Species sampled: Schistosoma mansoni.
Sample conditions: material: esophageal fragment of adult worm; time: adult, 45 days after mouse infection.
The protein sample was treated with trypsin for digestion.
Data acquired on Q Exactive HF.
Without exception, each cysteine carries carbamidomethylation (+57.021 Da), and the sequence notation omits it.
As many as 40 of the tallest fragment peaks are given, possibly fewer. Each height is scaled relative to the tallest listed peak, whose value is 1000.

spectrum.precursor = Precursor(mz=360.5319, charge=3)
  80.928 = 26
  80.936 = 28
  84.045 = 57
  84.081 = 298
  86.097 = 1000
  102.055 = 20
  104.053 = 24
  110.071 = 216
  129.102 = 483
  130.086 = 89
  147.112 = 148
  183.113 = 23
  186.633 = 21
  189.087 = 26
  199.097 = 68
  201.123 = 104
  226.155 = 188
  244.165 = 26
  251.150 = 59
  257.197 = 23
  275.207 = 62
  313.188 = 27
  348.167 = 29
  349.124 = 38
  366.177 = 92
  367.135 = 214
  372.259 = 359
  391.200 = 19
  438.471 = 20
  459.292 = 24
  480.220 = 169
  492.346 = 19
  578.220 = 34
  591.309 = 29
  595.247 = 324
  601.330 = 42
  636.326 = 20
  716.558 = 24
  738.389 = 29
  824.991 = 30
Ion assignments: y1 +K at 147.112; y2 +K at 275.207; y3 +P at 372.259; y3++ at 186.633; y5 +ND at 601.330; y6 +H at 738.389; y1-H2O at 129.102; y1-NH3 at 130.086; y2-H2O at 257.197; a2 at 201.123; internal PK at 226.155; internal LH at 251.150; internal DLH at 366.177; internal HND at 367.135; internal DLHN at 480.220; Imm-K-NH3 at 84.081; Imm-L/I at 86.097; Imm-H at 110.071
Possible sequences:
- IDLHNDPKK (high)
Molecular formula: C47H78N14O15
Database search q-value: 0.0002
Taxon: Schistosoma mansoni
Measured neutral mass: 1078.574 Da
Stretches of unproven order: I1-L3, N5-D6